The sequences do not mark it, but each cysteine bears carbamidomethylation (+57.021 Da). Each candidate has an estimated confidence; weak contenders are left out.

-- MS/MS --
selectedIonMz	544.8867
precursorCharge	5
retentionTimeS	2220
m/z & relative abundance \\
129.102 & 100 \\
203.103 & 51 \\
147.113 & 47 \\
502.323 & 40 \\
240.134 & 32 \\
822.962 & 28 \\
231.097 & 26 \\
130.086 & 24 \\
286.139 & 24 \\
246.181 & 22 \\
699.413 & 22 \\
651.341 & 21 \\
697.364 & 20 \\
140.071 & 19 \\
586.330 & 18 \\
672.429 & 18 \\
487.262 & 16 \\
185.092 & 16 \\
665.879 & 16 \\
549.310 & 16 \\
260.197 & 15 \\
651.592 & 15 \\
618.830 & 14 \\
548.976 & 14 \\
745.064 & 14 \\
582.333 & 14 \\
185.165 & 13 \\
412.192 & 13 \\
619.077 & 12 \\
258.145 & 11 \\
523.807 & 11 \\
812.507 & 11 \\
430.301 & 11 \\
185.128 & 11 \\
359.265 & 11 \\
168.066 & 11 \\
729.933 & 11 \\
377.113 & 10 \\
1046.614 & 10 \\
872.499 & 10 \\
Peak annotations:
147.113: y1
246.181: y2
359.265: y3
430.301: y4
672.429: y6
665.879: y12^2
729.933: y13^2
822.962: y15^2
548.976: y15^3
872.499: y16^2
745.064: y20^3
231.097: b2
129.102: y1-H2O
130.086: y1-NH3
286.139: b5-H2O^2
203.103: a2
377.113: internal-TCD
549.310: y15^3 M+1
Candidate sequences:
1) TEEKTCDLVGEKGKESEKELALVK 0.90
Modifications: only the fixed ones | Molecular formula: C115H198N30O43S | Calculated mass: 2719.3950 Da | Intensity explained: 55% | Backbone bonds with an ion: 11 of 23 | From protein: Cation-dependent mannose-6-phosphate receptor (M6PR, P20645) | Organism: Homo sapiens | Residues the ladder does not order: T1-E2, E3-K4, T5-L8, G10-E11, G13-K18, E19-L20

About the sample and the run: Organism(s): Homo sapiens. Experimental condition: clinical group: histologically normal; time: fetal; material: ovary; extract: basic reversed-phase peptide fractionation; method: basic reversed-phase fractionation, LTQ Orbitrap Elite; fraction: 18. Fragmented using HCD.